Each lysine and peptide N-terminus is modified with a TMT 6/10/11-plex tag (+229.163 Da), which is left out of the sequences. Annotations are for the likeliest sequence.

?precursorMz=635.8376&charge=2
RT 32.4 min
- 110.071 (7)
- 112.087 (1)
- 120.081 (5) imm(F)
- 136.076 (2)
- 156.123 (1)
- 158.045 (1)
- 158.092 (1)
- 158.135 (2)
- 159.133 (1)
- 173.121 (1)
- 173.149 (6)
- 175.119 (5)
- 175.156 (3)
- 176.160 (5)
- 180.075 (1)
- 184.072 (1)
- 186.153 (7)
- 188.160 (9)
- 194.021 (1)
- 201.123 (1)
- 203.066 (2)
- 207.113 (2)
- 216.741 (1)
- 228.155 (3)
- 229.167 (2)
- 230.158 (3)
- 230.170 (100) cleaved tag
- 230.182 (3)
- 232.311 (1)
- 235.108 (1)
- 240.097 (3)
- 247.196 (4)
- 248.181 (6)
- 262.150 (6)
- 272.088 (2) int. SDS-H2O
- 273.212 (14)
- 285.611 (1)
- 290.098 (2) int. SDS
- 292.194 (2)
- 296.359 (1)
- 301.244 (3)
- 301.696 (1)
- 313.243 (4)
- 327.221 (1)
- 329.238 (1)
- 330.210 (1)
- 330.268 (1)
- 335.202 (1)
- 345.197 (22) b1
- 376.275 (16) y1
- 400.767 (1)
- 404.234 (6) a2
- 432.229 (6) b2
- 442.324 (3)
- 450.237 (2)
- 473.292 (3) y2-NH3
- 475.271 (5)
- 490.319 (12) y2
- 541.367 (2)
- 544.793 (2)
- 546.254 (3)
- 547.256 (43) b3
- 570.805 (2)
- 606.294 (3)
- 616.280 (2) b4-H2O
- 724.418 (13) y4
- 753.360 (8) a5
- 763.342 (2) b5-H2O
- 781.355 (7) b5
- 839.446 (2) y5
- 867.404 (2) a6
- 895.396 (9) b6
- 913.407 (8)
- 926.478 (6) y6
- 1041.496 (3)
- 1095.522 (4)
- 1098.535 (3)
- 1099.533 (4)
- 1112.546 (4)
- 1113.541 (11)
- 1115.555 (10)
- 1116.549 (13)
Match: DSDSFNK, probability 95%
Mods: only the fixed ones; Molecular formula: C49[13C]8H89N11[15N]2O19; Backbone bonds with an ion: 5 of 6

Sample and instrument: The specimen is from Lathyrus oleraceus subsp. oleraceus. Digest: trypsin. Fragment spectra were generated by HCD and measured on Q Exactive.